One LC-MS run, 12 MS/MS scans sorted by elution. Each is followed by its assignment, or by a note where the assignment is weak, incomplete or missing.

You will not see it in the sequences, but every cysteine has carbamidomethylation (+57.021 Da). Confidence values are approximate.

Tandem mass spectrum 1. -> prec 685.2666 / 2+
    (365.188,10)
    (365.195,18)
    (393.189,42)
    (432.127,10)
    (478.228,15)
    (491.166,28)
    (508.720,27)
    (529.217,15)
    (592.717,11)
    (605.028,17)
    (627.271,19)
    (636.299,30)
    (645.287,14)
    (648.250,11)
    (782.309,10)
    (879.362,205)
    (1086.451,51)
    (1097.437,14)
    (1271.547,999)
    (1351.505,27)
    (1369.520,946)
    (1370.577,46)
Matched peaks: parent = 1369.520, y8 = 879.362, b4-H3PO4 = 393.189, b4 = 491.166, y9++ = 508.720, y4 = 478.228, b11-H3PO4 = 1097.437, y7 = 782.309
Proposed peptide: S(+79.97)VSHPGSCSSER
Match probability: 0.45
Alternatives: SVS(+79.97)HPGSCSSER [0.45]
Taxon: Homo sapiens; Precursor neutral mass: 1368.519 Da

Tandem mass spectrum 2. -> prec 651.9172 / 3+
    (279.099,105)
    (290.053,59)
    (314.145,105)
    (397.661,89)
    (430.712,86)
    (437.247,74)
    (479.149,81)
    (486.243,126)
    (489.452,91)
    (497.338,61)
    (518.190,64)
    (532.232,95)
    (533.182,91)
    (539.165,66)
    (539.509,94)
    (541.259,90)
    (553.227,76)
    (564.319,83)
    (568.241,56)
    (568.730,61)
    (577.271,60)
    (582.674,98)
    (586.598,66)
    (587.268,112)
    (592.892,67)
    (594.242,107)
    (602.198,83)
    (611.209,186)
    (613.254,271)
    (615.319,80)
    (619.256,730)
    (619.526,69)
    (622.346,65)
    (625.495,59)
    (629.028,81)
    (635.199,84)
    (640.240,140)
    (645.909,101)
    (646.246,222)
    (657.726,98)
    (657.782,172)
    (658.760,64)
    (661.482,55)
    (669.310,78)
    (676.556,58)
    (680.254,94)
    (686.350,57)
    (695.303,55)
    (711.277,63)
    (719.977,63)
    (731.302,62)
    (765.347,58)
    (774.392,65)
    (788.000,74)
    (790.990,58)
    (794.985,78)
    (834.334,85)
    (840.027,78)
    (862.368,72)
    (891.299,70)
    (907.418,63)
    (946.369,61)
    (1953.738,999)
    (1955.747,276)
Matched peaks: parent = 1953.738, parent-H3PO4+++ = 619.256, parent-NH3+++ = 646.246, y4 = 486.243, b6-H3PO4++ = 314.145, parent-H2O+++ = 645.909, b10-NH3++ = 582.674, y8++ = 430.712, y12++ = 658.760, y6 = 686.350
Proposed peptide: ERGS(+79.97)QSS(+79.97)DSSSSLSSHR
Match probability: 0.30
Alternatives: ERGS(+79.97)QSSDS(+79.97)SSSLSSHR [0.20]; ERGS(+79.97)QS(+79.97)SDSSSSLSSHR [0.15]; ERGSQS(+79.97)S(+79.97)DSSSSLSSHR [0.05]
Precursor neutral mass: 1952.730 Da

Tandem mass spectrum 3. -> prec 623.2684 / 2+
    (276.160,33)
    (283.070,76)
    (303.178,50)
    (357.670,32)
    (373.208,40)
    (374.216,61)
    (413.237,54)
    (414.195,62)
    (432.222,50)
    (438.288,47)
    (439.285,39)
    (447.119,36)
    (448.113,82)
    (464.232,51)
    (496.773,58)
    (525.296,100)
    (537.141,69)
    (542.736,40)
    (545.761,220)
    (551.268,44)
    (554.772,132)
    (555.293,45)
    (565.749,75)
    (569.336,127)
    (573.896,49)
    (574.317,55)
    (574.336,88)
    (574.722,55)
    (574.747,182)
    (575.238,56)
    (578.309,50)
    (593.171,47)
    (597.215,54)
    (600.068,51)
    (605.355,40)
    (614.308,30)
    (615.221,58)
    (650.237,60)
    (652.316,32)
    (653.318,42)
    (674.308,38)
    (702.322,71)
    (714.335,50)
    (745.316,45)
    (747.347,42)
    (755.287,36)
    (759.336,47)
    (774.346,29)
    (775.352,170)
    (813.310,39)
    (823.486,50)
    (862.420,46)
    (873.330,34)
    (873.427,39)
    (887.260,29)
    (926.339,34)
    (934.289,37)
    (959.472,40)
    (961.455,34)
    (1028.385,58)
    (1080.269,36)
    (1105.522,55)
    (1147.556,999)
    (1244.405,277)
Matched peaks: b7-H3PO4 = 775.352, y5 = 569.336, y3 = 373.208, y8-H2O = 961.455, b7 = 873.330, y2 = 276.160
Proposed peptide: S(+79.97)VSRS(+79.97)PVPEK
Match probability: 0.50
Alternatives: SVS(+79.97)RS(+79.97)PVPEK [0.25]; S(+79.97)VS(+79.97)RSPVPEK [0.10]
Taxon: Homo sapiens; Precursor neutral mass: 1244.522 Da

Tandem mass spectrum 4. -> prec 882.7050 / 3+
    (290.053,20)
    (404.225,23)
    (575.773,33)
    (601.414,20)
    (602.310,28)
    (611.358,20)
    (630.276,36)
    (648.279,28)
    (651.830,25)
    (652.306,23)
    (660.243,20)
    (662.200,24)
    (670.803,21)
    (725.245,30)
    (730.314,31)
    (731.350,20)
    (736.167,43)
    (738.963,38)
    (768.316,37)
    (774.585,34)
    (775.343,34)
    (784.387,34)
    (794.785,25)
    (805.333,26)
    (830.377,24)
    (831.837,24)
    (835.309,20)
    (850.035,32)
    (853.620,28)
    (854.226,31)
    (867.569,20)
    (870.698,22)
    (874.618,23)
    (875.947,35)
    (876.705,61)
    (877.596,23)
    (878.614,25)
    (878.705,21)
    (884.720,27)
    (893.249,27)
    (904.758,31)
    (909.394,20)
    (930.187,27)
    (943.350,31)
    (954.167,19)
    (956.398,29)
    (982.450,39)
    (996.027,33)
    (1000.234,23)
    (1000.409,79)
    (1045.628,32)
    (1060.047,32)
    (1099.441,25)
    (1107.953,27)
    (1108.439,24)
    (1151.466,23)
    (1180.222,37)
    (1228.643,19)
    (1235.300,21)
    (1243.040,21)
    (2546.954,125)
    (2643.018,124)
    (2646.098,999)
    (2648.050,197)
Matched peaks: parent = 2646.098, parent-H2O+++ = 876.705, b7-H2O = 630.276, parent-H3PO4+++ = 850.035, y18++ = 956.398, b7 = 648.279, b22++ = 1107.953, b22-NH3++ = 1099.441, b23++ = 1151.466
Proposed peptide: GSSLSSESS(+79.97)PVSSPATNHSS(+79.97)PASTPK
Match probability: 0.05
Alternatives: GSSLSSESSPVSS(+79.97)PATNHSS(+79.97)PASTPK [0.05]; GSSLSSESSPVSSPATNHSS(+79.97)PAST(+79.97)PK [0.05]; GSSLSSESS(+79.97)PVSSPATNHSSPAST(+79.97)PK [0.05]
Precursor neutral mass: 2645.093 Da

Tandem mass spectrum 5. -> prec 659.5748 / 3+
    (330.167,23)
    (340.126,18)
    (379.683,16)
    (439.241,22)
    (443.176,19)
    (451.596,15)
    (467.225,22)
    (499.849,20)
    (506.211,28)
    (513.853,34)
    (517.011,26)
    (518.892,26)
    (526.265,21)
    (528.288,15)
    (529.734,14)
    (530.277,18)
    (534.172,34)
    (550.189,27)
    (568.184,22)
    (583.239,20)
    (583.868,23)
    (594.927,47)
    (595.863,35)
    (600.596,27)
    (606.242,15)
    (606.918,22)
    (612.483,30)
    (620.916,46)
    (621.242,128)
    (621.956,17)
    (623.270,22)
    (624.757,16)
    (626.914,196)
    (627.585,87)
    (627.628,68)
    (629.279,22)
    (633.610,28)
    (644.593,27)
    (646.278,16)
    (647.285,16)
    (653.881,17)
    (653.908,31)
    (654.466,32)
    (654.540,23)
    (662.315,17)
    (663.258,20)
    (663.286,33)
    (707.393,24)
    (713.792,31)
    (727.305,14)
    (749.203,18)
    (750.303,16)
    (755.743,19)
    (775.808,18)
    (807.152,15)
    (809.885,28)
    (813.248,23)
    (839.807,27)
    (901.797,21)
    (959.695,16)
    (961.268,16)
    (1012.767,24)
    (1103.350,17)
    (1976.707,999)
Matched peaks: parent = 1976.707, parent-H3PO4+++ = 626.914, parent-NH3+++ = 653.908, b3 = 330.167, b4 = 467.225, y11-H3PO4++ = 623.270, b15++ = 901.797, y11-H2O++ = 663.258, y12++ = 755.743, b12-H3PO4++ = 646.278
Proposed peptide: DLTHS(+79.97)DSESSLHMS(+79.97)DR
Match probability: 0.25
Alternatives: DLTHS(+79.97)DSESS(+79.97)LHMSDR [0.10]; DLTHSDSESS(+79.97)LHMS(+79.97)DR [0.10]; DLTHSDSES(+79.97)SLHMS(+79.97)DR [0.10]
Precursor neutral mass: 1975.703 Da

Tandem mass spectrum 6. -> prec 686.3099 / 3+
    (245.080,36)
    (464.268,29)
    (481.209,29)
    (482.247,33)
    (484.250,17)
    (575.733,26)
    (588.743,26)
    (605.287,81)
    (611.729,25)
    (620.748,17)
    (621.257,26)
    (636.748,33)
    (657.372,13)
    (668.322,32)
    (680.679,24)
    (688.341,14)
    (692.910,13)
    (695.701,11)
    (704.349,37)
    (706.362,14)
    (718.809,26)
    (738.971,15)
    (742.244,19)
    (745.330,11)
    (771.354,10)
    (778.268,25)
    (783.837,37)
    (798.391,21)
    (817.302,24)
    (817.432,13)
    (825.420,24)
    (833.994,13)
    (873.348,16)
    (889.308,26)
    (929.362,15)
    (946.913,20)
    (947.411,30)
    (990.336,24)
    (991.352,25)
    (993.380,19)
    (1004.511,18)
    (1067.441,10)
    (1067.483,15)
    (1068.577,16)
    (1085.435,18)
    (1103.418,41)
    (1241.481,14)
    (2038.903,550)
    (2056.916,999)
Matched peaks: parent = 2056.916, b9 = 1103.418, y6 = 704.349, b13-NH3++ = 783.837, b2 = 245.080, b16-NH3++ = 947.411, b7 = 889.308, b12-H2O++ = 718.809, b8 = 990.336, b16-H2O++ = 946.913, b6-H2O = 742.244, b9-H2O = 1085.435, b10++ = 620.748, y7 = 817.432
Proposed peptide: EDGSKY(+79.97)ETIHLTEEPTK
Match probability: 0.85
Precursor mass error: +2.0 ppm; Bond coverage: 6 of 16; Taxon: Homo sapiens; Precursor neutral mass: 2055.908 Da

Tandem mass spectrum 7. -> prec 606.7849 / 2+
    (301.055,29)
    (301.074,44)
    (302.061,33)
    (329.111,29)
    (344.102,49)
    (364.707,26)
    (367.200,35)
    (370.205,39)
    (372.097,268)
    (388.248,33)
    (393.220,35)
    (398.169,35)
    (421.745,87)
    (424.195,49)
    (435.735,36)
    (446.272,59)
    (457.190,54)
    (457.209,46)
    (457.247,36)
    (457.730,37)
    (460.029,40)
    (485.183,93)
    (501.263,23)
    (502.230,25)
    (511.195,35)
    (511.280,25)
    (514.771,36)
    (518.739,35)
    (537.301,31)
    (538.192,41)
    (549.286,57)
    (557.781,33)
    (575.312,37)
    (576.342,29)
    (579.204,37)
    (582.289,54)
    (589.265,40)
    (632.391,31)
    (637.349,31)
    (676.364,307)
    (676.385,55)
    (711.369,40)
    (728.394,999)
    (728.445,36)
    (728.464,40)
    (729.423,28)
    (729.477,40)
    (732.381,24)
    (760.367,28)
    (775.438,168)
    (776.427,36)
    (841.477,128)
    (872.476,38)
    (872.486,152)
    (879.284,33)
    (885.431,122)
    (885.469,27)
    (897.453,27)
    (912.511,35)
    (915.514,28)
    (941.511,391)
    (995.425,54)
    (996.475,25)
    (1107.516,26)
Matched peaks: y7 = 728.394, b3 = 372.097, y8 = 841.477, b4 = 485.183, b9 = 995.425, int(PDQGIA) = 582.289, a3 = 344.102, y7-NH3 = 711.369, y9 = 912.511, int(PDQG) = 398.169, b2 = 301.055, y7++ = 364.707
Proposed peptide: Y(+79.97)GALPDQGIAK
Match probability: 0.90
Precursor mass error: -2.9 ppm; Bond coverage: 4 of 10; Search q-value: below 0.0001; Taxon: Homo sapiens; Precursor neutral mass: 1211.555 Da

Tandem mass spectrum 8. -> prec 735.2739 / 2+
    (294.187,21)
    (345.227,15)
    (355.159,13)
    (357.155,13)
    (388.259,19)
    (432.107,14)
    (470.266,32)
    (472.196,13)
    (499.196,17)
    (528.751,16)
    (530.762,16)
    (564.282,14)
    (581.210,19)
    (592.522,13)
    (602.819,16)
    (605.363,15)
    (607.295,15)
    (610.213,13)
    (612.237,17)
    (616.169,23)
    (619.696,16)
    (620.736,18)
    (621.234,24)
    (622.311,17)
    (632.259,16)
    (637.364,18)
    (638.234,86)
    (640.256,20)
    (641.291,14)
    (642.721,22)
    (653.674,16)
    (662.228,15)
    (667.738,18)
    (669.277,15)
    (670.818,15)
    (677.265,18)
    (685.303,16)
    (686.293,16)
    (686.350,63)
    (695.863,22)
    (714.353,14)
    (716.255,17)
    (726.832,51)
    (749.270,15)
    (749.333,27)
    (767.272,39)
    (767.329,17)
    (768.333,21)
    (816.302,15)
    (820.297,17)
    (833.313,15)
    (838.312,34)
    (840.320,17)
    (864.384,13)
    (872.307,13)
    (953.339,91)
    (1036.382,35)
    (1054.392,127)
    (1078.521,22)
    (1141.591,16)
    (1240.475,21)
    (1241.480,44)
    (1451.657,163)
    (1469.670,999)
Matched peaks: y8 = 1054.392, y7 = 953.339, y4 = 638.234, y5 = 767.272, y8-H2O = 1036.382, y6 = 838.312, y9++ isotope = 621.234, y9 = 1240.475, y3 = 581.210, y9++ = 620.736, y6-H2O = 820.297, b4-H2O = 499.196, parent-H3PO4++ = 686.293, y5-H2O = 749.270, b8-NH3 = 872.307
Proposed peptide: DNWTDAEGYY(+79.97)R
Match probability: 0.60
Alternatives: DNWTDAEGY(+79.97)YR [0.35]
Taxon: Homo sapiens; Precursor neutral mass: 1468.533 Da

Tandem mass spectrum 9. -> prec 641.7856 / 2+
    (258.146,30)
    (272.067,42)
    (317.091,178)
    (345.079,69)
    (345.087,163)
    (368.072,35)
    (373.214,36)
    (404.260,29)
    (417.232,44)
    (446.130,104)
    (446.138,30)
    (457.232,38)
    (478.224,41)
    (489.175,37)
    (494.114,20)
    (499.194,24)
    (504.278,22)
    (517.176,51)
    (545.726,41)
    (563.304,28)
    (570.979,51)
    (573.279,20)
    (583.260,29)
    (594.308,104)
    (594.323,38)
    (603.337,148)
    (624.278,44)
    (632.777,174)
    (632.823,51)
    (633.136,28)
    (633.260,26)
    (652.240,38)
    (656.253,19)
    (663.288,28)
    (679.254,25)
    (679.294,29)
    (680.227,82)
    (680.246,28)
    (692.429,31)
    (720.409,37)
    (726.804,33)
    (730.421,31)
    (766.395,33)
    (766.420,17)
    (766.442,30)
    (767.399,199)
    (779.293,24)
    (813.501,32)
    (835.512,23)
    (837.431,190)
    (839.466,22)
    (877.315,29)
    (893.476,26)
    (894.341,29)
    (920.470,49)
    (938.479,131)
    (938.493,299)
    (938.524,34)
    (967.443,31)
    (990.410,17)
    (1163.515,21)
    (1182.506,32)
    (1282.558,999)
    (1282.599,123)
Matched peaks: parent = 1282.558, y7 = 837.431, a2 = 317.091, parent-H2O++ = 632.777, b2 = 345.087, y5 = 603.337, y8 = 938.479, b3 = 446.130, b5 = 680.227, b4 = 517.176, y8-H2O = 920.470, a4 = 489.175, y6 = 766.395, y2-H2O = 258.146, b7 = 894.341, parent-NH3++ = 633.260, b6 = 779.293, y9-H2O = 1163.515
Proposed peptide: TY(+79.97)TAYVDLEK
Match probability: 0.99
Precursor mass error: +2.8 ppm; Bond coverage: 6 of 9; Taxon: Homo sapiens; Precursor neutral mass: 1281.557 Da

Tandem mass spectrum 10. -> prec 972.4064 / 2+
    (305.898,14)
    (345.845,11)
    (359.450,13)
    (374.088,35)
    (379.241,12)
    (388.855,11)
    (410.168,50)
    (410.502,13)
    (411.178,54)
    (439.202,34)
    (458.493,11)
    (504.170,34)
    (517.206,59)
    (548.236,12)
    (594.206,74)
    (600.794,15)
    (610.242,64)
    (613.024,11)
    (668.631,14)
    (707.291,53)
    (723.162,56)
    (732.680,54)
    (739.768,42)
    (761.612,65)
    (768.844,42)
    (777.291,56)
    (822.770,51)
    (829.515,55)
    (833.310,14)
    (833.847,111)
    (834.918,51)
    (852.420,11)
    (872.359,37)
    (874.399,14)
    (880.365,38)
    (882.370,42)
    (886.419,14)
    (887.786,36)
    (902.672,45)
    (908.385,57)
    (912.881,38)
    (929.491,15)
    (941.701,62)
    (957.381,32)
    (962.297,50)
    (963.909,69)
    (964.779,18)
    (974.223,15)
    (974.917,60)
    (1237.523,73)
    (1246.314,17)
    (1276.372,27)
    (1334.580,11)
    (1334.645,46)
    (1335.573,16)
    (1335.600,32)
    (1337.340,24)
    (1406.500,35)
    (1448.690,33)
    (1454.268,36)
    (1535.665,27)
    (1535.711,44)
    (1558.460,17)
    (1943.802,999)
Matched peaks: parent = 1943.802, y13++ = 833.847, y9 = 1237.523, parent-NH3++ = 963.909, b7-NH3 = 777.291, b6 = 707.291, b8 = 957.381, y12 = 1535.665, y10 isotope = 1335.573, y10 = 1334.580
Proposed peptide: NYMSNPSYNY(+79.97)EIVNR
Match probability: 0.80
Alternatives: NYMSNPSY(+79.97)NYEIVNR [0.05]
Taxon: Homo sapiens; Precursor neutral mass: 1942.798 Da

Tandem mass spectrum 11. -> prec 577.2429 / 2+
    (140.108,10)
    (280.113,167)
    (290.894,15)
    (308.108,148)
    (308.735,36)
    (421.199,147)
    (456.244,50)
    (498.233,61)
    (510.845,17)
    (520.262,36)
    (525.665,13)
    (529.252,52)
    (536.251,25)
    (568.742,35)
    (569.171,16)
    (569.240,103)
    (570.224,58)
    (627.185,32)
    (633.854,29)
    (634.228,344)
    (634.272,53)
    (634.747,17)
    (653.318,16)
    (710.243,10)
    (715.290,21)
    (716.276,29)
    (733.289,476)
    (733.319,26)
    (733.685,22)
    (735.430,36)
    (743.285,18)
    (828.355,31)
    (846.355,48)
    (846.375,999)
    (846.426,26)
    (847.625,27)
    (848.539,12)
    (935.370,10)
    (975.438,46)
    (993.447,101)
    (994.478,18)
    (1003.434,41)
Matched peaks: y6 = 846.375, y5 = 733.289, y4 = 634.228, a2 = 280.113, b2 = 308.108, y7 = 993.447, y7-H2O = 975.438, b4 = 520.262, y6-H2O = 828.355, y5-NH3 = 716.276, y5-H2O = 715.290
Proposed peptide: CFLVY(+79.97)SER
Match probability: 0.99
Precursor mass error: +3.2 ppm; Bond coverage: 4 of 7; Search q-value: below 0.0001; Taxon: Homo sapiens; Precursor neutral mass: 1152.471 Da

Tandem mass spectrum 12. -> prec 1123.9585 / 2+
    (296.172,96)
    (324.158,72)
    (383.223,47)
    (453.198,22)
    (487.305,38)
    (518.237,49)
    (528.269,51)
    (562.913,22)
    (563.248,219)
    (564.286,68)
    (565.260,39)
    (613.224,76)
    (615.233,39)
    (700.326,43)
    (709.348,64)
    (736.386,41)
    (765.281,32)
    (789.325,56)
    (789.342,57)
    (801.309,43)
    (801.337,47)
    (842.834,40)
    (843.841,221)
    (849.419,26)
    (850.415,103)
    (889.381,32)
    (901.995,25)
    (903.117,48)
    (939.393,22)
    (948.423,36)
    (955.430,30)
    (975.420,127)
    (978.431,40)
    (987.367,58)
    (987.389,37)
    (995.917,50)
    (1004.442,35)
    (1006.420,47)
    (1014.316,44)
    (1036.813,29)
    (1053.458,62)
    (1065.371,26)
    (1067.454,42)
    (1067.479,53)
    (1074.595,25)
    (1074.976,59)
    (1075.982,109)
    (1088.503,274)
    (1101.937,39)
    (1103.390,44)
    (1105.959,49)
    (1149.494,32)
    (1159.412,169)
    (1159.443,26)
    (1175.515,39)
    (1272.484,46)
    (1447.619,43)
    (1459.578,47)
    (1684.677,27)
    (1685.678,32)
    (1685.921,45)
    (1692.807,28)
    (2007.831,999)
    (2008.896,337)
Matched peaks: y18 = 2007.831, b9 = 1088.503, b5 = 563.248, y11 = 1159.412, b8 = 975.420, y5 = 613.224, int(PPE) = 324.158, parent-H3PO4++ = 1074.976, y9 = 987.367, b7 = 789.342, y18-NH3++ = 995.917, y12 = 1272.484, y7 = 801.309, y15++ = 842.834, y9-H3PO4 = 889.381, y15 isotope = 1685.678, y18-H3PO4++ = 955.430, y15 = 1684.677, int(PEPE) = 453.198
Proposed peptide: (-17.03)-QQPPEPEWIGDGESTS(+79.97)PSDK
Match probability: 0.55
Alternatives: (-17.03)-QQPPEPEWIGDGESTSPS(+79.97)DK [0.30]
Taxon: Homo sapiens; Precursor neutral mass: 2245.902 Da

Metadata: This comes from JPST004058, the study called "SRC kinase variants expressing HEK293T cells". The sample under study is from Homo sapiens. Sample conditions: strain: HEK293T; material: cell lysate; extract: TiO2 phosphopeptide enrichment. Digestion enzyme: trypsin.